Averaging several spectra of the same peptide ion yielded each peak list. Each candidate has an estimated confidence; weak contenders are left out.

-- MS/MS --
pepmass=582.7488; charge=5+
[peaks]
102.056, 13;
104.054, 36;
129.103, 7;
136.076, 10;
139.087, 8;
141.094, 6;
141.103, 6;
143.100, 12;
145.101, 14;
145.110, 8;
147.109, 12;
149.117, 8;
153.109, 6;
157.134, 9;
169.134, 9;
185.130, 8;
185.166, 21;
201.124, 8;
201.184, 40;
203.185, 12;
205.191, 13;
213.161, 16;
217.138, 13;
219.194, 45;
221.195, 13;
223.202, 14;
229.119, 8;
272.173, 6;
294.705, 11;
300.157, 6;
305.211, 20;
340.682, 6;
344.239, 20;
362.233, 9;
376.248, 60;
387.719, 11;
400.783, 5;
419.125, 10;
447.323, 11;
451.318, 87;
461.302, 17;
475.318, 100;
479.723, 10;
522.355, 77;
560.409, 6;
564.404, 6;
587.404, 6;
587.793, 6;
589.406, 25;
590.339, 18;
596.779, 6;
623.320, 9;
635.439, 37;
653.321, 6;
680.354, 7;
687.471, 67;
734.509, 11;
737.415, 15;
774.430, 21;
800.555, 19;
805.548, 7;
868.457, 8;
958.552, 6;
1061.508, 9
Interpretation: (+304.21)-AVIVIMGDDPK(+304.21)EDLAVLAK(+304.21) (confidence 0.99)
Mods: an iTRAQ 8-plex tag on the N-terminus, an iTRAQ 8-plex tag on K11 and an iTRAQ 8-plex tag on K19
Intensity explained: 58%
Source protein: Inner membrane lipoprotein DcrB (dcrB, P0AEE1)
Location: 83-101
Species: Escherichia coli
Stretches of unproven order: I3-V4, M6-L14
Labelled peaks: 102.056 immonium E, 104.054 immonium M, 157.134 internal-LA-CO, 185.130 internal-LA, 185.166 internal-VI-CO, 201.124 internal-DL-CO, 213.161 internal-VI, 229.119 internal-DL, 300.157 internal-DLA, 305.211 tag ion, 376.248 b1, 419.125 internal-MGDD, 447.323 a2, 451.318 y1, 475.318 b2, 522.355 y2, 560.409 a3, 635.439 y3, 687.471 b4, 734.509 y4, 774.430 internal-DPK(+304.21)E, 800.555 b5, 805.548 y5, 958.552 internal-PK(+304.21)EDLA

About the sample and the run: The sample comes from Escherichia coli. Fragmentation method: HCD.